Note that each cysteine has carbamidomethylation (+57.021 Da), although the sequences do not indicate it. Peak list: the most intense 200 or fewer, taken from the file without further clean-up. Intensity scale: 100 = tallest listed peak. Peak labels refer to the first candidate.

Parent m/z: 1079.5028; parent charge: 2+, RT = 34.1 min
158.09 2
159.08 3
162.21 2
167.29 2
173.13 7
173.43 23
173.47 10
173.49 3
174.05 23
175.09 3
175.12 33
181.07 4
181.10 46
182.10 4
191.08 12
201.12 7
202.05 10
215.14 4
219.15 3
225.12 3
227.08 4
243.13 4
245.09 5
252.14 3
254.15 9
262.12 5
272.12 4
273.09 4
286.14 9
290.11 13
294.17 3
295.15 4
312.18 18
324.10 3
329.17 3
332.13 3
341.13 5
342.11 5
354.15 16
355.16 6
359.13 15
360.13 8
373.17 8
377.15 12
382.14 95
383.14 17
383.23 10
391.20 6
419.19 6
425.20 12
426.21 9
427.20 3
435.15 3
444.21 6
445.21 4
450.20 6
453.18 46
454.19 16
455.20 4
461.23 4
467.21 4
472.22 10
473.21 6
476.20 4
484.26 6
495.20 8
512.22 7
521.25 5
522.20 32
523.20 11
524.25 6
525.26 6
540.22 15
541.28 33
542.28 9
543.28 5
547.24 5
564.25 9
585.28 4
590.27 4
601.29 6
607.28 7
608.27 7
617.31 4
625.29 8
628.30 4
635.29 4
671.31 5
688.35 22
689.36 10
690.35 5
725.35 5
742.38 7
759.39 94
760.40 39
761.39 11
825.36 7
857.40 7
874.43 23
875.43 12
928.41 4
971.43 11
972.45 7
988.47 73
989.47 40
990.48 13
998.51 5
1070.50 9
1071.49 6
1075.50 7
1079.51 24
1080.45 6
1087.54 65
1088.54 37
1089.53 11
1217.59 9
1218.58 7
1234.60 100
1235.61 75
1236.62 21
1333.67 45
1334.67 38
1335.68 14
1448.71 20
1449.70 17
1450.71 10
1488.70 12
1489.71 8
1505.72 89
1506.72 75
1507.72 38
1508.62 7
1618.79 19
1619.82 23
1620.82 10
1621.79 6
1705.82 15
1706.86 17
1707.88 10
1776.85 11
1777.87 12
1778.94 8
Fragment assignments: [(175.12, "y1"), (312.18, "y2"), (484.26, "y4"), (541.28, "y5"), (688.35, "y6"), (759.39, "y7"), (874.43, "y8"), (988.47, "y9"), (1087.54, "y10"), (1234.60, "y11"), (1333.67, "y12"), (1448.71, "y13"), (1505.72, "y14"), (1618.79, "y15"), (1705.82, "y16"), (1776.85, "y17"), (382.14, "b2"), (453.18, "b3"), (540.22, "b4"), (825.36, "b7"), (1071.49, "b9"), (295.15, "y2-NH3"), (671.31, "y6-NH3"), (742.38, "y7-NH3"), (857.40, "y8-NH3"), (971.43, "y9-NH3"), (1217.59, "y11-NH3"), (1488.70, "y14-NH3"), (522.20, "b4-H2O"), (635.29, "b5-H2O"), (354.15, "a2"), (512.22, "a4"), (1070.50, "p-H2O^2"), (1079.51, "p^2"), (159.08, "int AS"), (201.12, "int SL"), (286.14, "int LGD"), (359.13, "int W[Dioxidation]AS-H2O"), (373.17, "int SLGD"), (377.15, "int W[Dioxidation]AS"), (419.19, "int GDVF"), (383.14, "b2 isotope"), (523.20, "b4-H2O isotope"), (689.36, "y6 isotope"), (760.40, "y7 isotope"), (875.43, "y8 isotope"), (989.47, "y9 isotope"), (990.48, "y9 2nd isotope"), (1088.54, "y10 isotope"), (1235.61, "y11 isotope"), (1236.62, "y11 2nd isotope"), (1334.67, "y12 isotope"), (1335.68, "y12 2nd isotope"), (1449.70, "y13 isotope"), (1450.71, "y13 2nd isotope"), (1489.71, "y14-NH3 isotope"), (1506.72, "y14 isotope"), (1507.72, "y14 2nd isotope")]
Match: YW[Dioxidation]ASLGDVFVNDAFGTAHR (confidence 90%)
Formula: C98H136N26O30
Calculated monoisotopic mass: 2156.9916 Da
Mass error: -0.2 ppm
Intensity explained: 71%
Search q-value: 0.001
Protein: Phosphoglycerate kinase (pgk, Q8RFN7)
Protein's organism: Fusobacterium nucleatum
Residues whose order the peaks leave open: Y1-W2, T16-A17

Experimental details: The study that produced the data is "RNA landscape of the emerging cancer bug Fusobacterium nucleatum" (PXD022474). Species sampled: Fusobacterium nucleatum subsp. nucleatum ATCC 23726. Conditions of this sample: strain: ATCC 23726. Digestion of the proteins employed trypsin. Run on Orbitrap Fusion, fragmented with HCD.